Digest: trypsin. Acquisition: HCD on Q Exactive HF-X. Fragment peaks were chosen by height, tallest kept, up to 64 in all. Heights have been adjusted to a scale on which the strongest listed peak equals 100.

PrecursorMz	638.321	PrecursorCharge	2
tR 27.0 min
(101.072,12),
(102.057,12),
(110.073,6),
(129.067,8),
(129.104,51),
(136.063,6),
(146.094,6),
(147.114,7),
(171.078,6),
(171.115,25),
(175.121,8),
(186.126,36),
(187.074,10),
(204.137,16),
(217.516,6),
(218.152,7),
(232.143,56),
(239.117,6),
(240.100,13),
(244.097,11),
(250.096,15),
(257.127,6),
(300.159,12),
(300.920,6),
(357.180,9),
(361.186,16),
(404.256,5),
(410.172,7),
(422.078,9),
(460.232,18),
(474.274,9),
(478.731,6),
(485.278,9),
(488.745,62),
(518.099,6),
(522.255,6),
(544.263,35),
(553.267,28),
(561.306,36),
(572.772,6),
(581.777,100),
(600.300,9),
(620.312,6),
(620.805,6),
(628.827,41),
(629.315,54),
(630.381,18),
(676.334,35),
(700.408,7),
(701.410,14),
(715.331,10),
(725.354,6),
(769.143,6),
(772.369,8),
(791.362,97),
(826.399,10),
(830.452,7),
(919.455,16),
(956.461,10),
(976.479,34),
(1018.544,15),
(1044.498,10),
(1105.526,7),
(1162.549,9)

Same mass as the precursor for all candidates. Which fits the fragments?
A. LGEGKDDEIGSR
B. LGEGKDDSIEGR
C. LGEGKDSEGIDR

Candidate B: LGEGKDDSIEGR.

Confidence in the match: secure, 99%
Annotation:
mz,ion
102.06,imm E
171.12,b2
175.12,y1
186.13,GK internal
187.07,GE internal
232.14,y2
244.10,GEG internal
300.16,b3
357.18,b4
361.19,y3
460.23,y8++
474.27,y4
485.28,b5
488.75,y9++
544.26,y10-H2O++
553.27,y10++
561.31,y5
572.77,y11-H2O++
581.78,y11++
600.30,b6
629.32,p-H2O++
676.33,y6
715.33,b7
791.36,y7
919.46,y8
976.48,y9
1044.50,b10
1105.53,y10
1162.55,y11